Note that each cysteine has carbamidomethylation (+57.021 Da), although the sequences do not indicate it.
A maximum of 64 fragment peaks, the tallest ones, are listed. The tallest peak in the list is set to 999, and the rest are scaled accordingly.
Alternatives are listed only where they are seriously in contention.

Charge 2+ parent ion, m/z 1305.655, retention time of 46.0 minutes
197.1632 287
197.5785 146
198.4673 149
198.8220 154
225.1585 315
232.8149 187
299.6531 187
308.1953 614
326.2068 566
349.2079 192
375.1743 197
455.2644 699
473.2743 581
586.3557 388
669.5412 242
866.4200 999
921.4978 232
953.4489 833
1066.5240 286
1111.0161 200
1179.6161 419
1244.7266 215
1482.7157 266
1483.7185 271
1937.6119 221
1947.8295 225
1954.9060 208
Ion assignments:
- 866.4200: y8
- 953.4489: y9
- 1066.5240: y10
- 1179.6161: y11
- 1482.7157: y14
- 225.1585: b2
- 326.2068: b3
- 473.2743: b4
- 586.3557: b5
- 308.1953: b3-H2O
- 455.2644: b4-H2O
- 197.1632: a2
- 1483.7185: y14 isotope
Rank 1: (+26.02)-VVTFIAGEGDISTDLLSPGNQAHSR - tentative
Precursor neutral mass: 2609.295 Da

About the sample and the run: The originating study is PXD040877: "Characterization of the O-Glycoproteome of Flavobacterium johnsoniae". Sample origin: Flavobacterium johnsoniae UW101. The digestion used trypsin. Mass spectrometer used: Orbitrap Fusion Lumos.